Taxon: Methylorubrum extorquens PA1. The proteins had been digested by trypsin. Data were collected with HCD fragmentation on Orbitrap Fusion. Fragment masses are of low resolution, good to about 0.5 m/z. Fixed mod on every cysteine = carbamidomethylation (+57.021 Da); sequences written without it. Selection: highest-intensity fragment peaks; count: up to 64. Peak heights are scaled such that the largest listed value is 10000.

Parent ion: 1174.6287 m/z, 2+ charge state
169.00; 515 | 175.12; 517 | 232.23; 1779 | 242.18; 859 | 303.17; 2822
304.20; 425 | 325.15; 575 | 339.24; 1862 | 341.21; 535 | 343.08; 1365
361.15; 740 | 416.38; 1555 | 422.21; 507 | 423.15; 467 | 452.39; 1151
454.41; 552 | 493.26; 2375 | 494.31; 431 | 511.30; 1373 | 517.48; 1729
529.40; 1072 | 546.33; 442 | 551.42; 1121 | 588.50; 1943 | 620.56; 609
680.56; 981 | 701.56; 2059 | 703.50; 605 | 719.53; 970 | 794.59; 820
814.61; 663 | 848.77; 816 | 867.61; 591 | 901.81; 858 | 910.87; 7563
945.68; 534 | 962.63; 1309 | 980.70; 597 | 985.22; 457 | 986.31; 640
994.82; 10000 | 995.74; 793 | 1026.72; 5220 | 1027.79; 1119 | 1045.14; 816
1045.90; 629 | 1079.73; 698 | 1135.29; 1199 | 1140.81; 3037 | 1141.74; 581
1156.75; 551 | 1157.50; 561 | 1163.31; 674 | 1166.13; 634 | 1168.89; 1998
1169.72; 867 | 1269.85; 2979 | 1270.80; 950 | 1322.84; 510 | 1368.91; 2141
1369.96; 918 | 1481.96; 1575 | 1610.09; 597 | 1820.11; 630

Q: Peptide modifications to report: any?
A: No.

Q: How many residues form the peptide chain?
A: It has 23 residues.

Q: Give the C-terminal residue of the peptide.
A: R (arginine).

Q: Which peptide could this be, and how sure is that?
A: DGSTPAPLQLVENPDILATIAGR
Conf.: confident

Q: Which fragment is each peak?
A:
- y1, 175.12
- y2 or a3, 232.23
- b3-18, 242.18
- y3, 303.17
- b4, 361.15
- y4, 416.38
- b6-18, 511.30
- y5, 517.48
- b6, 529.40
- y6, 588.50
- y7, 701.56
- y8, 814.61
- b9, 867.61
- y17-18^2+, 901.81
- y17^2+, 910.87
- b10-18, 962.63
- b10, 980.70
- y19^2+, 994.82
- y10, 1026.72
- y10 isotope, 1027.79
- y20^2+, 1045.14
- b11, 1079.73
- y11, 1140.81
- y11 isotope, 1141.74
- y12, 1269.85
- y12 isotope, 1270.80
- b13, 1322.84
- y13, 1368.91
- y13 isotope, 1369.96
- y14, 1481.96
- y15, 1610.09
- y17, 1820.11

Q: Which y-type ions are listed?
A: y1, y3, y4, y5, y6, y7, y8, y10, y11, y12, y13, y14, y15, y17, y19 and y20.

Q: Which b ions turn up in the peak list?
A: b4, b6, b9, b10, b11 and b13.

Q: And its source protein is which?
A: DNA/pantothenate metabolism flavoprotein C-terminal domain-containing protein (TK0001_1560, A0A2N9ALM4), residues 107 to 129; number of other genes with the same peptide: 1.